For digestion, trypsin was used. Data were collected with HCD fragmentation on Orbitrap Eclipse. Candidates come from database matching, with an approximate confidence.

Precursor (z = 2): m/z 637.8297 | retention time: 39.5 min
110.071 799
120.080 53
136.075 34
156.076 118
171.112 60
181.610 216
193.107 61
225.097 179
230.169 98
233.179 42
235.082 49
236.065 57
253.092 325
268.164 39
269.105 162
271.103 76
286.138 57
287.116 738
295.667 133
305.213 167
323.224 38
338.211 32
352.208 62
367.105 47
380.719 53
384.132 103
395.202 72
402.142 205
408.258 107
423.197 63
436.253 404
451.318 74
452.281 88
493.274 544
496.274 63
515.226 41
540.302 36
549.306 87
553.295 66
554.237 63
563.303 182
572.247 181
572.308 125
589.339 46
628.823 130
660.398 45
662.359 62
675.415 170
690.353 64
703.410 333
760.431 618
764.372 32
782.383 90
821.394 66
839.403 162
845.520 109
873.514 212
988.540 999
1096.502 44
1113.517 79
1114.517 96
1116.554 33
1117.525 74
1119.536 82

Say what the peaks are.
{"y2+ +HM": 287.116, "y3+ +D": 402.142, "y4+ +L": 515.226, "y5+ +G": 572.247, "y7+ +PL": 782.383, "y8+ +G": 839.403, "b1+ +[TMTpro]-M": 436.253, "b2+ +G": 493.274, "b4+ +PL": 703.410, "b5+ +G": 760.431, "b6+ +L": 873.514, "b7+ +D": 988.540, "b8++ +H": 563.303, "y2-H2O+": 269.105, "y3-H2O+": 384.132, "y5-H2O+": 554.237, "y7-H2O+": 764.372, "y8-H2O+": 821.394, "a1+": 408.258, "a4+": 675.415, "a6+": 845.520, "p-H2O++": 628.823, "int. LG": 171.112, "int. DH-CO": 225.097, "int. DH": 253.092, "int. GPL": 268.164, "int. GLD": 286.138, "int. GLDH": 423.197, "int. PLGLD": 496.274, "imm H": 110.071, "intact tag": 305.213}

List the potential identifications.
[TMTpro]-MGPLGLDHM (0.99)